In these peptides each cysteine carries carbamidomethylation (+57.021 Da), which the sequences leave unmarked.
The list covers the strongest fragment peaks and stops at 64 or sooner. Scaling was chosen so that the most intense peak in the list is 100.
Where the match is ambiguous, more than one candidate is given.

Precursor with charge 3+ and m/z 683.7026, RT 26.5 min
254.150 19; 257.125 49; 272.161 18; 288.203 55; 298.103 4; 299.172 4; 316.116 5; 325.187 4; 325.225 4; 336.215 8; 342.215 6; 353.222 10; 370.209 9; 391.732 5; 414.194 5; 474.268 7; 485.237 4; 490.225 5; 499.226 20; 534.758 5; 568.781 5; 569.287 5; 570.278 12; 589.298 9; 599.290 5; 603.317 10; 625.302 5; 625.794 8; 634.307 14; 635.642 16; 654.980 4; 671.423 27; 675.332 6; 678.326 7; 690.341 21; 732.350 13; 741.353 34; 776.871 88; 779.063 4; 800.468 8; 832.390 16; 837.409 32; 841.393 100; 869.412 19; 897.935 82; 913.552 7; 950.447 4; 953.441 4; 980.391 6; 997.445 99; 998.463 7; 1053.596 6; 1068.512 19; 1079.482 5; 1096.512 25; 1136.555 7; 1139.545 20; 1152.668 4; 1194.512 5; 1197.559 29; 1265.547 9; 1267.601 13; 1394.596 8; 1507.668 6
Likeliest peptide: LPEHPGFTWAIEPTVAKR (60%)
Precursor neutral mass: 2048.086 Da
Peak identities: 336.215 y6++; 391.732 y7-H2O++; 568.781 b10++; 569.287 b10++ M+1; 671.423 y6; 800.468 y7; 913.552 y8; 1136.555 b10; 1152.668 y10-H2O
Probably mixed in: AGQLEADVQAAQHEAEDLR/3 at m/z 684.33, with 257.125 b3; 288.203 y2; 370.209 b4; 732.350 y6; 869.412 y7; 1068.512 y9; 1139.545 y10; 1267.601 y11

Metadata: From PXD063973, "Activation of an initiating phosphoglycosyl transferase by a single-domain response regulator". organism=Myxococcus xanthus DK 1622. Experimental condition: strain: DK1622 background; material: cells. Protease for the digest: trypsin. How were the spectra acquired? On Orbitrap Exploris 480, using HCD.